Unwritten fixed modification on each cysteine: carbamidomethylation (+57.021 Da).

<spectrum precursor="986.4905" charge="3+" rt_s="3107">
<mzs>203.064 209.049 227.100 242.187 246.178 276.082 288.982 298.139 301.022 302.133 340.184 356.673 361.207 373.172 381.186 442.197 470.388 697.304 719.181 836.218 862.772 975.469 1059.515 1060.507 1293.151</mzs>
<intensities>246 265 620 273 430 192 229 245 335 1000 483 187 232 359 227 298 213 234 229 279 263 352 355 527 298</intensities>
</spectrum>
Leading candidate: SDVAPEIKPGDTAPDFTLKDQDQKDVK
How sure: strong, 90%
Molecular formula: C128H205N33O47 | Theoretical neutral mass: 2956.4666 Da | Precursor error: -5.7 ppm | Matched intensity: 48% | Backbone bonds with an ion: 7 of 26 | Protein: Peroxiredoxin (bcp2, A0A0K2GIB3) | Species: Nitrospira moscoviensis | Order not fixed by the main ion series: S1-D2, P5-K8, P9-K19, D20-K24, V26-K27
Peaks accounted for: 246.178 (y2); 361.207 (y3); 975.469 (y8); 1059.515 (y19(2+)); 1293.151 (y23(2+)); 203.064 (b2); 302.133 (b3); 373.172 (b4); 298.139 (internal-APE); 340.184 (internal-PEI)

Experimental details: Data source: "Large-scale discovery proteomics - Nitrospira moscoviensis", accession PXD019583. The biological source of the sample is Nitrospira moscoviensis. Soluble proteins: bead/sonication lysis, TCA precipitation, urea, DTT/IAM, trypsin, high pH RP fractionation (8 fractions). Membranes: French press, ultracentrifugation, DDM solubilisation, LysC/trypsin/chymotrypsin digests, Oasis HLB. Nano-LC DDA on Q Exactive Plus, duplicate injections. Sample conditions: run type: fraction series; strain: M-1; genome: NZ_CP011801.1; material: cells; medium: NOB mineral salts medium with nitrite; setting: membrane bioreactor, steady state; extract: soluble protein fraction, high pH reversed-phase fractionated; fraction: high pH fraction 5. Digested with trypsin.